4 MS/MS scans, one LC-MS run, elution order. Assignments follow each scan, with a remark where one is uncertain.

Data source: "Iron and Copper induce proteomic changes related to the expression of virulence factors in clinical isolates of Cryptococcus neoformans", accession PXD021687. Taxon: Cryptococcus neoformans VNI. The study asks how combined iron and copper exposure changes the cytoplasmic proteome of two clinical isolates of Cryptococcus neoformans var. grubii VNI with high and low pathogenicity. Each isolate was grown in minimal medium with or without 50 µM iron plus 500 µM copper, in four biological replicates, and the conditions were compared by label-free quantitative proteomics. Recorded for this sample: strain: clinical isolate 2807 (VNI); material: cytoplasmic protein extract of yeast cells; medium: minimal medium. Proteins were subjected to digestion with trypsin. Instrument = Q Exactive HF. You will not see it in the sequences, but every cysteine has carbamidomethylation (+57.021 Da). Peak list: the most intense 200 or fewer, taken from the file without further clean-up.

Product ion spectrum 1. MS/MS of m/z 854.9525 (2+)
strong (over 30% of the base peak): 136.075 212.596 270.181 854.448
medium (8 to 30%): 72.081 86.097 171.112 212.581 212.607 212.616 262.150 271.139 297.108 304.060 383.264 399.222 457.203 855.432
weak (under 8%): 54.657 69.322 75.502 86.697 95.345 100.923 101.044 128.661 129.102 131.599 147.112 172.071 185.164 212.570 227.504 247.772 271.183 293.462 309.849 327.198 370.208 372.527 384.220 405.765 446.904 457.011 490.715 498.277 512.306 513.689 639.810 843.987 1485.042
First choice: AVVINDTNAAIEHVSR, 90%
Ions assigned: 262.150 y2+, 498.277 y4+, 171.112 b2+, 270.181 b3+, 383.264 b4+, 370.208 int(NAAI), 72.081 imm(V), 86.097 imm(L/I), 271.183 b3+ isotope

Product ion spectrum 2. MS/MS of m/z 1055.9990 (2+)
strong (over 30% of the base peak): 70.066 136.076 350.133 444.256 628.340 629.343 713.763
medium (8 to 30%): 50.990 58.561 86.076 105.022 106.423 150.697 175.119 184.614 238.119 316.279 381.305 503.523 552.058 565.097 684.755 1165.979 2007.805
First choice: GEYPTDTIYTDLNPSPATR, 60%
Ions assigned: 175.119 y1+, 444.256 y4+, 628.340 y6+, 350.133 b3+, 70.066 imm(P), 136.076 imm(Y), 629.343 y6+ isotope

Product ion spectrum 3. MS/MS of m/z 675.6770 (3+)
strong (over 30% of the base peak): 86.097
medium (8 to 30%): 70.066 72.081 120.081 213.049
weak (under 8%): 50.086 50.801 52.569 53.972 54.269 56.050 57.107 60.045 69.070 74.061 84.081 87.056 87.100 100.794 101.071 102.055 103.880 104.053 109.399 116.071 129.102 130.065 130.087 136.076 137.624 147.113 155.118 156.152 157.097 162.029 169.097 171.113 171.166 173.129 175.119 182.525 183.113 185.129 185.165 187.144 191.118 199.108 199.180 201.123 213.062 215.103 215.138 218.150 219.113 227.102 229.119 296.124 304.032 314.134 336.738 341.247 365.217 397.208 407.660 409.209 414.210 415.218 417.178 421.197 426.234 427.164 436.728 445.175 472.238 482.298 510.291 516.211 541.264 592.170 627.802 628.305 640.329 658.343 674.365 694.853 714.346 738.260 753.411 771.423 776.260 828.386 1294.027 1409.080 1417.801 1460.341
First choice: VDISGVSIPESINDAYFAK, 99%
Ions assigned: 147.113 y1+, 74.061 y1++, 218.150 y2+, 365.217 y3+, 183.113 y3++, 714.346 y6+, 828.386 y7+, 627.802 y11++, 215.103 b2+, 472.238 b5+, 658.343 b7+, 771.423 b8+, 129.102 y1-H2O+, 130.087 y1-NH3+, 201.123 y2-NH3+, 397.208 b4-H2O+, 640.329 b7-H2O+, 753.411 b8-H2O+, 157.097 int(GV), 191.118 int(FA-CO), 199.108 int(PE-CO), 219.113 int(FA), 227.102 int(PE), 229.119 int(DI), 296.124 int(PES-H2O), 314.134 int(PES), 541.264 int(PESIN), 60.045 imm(S), 70.066 imm(P), 72.081 imm(V), 84.081 imm(K-NH3), 86.097 imm(L/I), 87.056 imm(N), 102.055 imm(E), 120.081 imm(F), 136.076 imm(Y), 87.100 imm(L/I) isotope, 628.305 y11++ isotope

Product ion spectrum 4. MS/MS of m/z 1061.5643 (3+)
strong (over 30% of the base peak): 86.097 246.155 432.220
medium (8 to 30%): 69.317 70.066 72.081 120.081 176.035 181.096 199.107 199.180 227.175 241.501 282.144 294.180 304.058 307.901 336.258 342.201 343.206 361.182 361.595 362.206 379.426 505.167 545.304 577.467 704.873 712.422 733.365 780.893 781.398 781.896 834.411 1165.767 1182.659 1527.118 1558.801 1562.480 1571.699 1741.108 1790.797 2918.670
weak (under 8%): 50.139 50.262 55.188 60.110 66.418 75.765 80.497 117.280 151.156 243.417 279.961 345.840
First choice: LLDPETITHLFQITPTIGCVVTGMIADAR, 90%
Ions assigned: 246.155 y2+, 361.182 y3+, 181.096 y3++, 432.220 y4+, 545.304 y5+, 733.365 y7+, 834.411 y8+, 780.893 y15++, 227.175 b2+, 342.201 b3+, 704.873 b12++, 199.180 a2+, 199.107 int(TP), 70.066 imm(P), 72.081 imm(V), 86.097 imm(L/I), 120.081 imm(F), 343.206 b3+ isotope, 781.398 y15++ isotope, 781.896 y15++ 2nd isotope